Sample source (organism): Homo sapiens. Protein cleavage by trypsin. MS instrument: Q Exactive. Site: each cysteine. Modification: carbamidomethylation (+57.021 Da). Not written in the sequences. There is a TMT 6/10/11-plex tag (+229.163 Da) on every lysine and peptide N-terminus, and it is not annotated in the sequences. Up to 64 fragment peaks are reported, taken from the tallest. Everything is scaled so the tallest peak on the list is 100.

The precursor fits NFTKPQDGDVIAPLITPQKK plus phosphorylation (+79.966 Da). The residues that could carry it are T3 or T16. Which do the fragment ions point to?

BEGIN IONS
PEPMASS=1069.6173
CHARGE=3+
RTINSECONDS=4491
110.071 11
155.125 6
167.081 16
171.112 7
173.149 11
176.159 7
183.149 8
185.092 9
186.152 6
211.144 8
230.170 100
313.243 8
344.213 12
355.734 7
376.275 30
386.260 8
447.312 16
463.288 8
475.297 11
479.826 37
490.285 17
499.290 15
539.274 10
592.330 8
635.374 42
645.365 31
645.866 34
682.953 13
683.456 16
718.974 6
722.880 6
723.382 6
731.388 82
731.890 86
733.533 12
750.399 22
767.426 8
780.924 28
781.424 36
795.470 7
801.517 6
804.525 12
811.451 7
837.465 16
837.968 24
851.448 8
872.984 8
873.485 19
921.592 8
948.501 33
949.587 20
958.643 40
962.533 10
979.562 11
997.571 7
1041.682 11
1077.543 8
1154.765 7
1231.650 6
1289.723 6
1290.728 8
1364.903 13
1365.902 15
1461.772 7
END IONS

The site is T16: NFTKPQDGDVIAPLIT(+79.97)PQKK. The ions b7²⁺ at 645.365, b9²⁺ at 731.388 and b10²⁺ at 780.924 fit T16 and not T3.

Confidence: confident
Fragment assignments: whole tag (230.170) | b1 (344.213) | y1 (376.275) | a2 (463.288) | b4²⁺ (475.297) | y4²⁺ (479.826) | b3 (592.330) | b7²⁺ (645.365) | b7²⁺ iso1 (645.866) | y8-H3PO4²⁺ (682.953) | y8-H3PO4²⁺ iso1 (683.456) | b9-NH3²⁺ (722.880) | b9-NH3²⁺ iso1 (723.382) | b9²⁺ (731.388) | b9²⁺ iso1 (731.890) | y2 (733.533) | b10²⁺ (780.924) | b10²⁺ iso1 (781.424) | b11²⁺ (837.465) | b11²⁺ iso1 (837.968) | b12²⁺ (872.984) | a4 (921.592) | b4 (949.587) | y4 (958.643) | y5-H3PO4 (1041.682) | y6-H3PO4 (1154.765) | b7 (1289.723) | b7 iso1 (1290.728) | y8-H3PO4 (1364.903) | y8-H3PO4 iso1 (1365.902) | b9 (1461.772)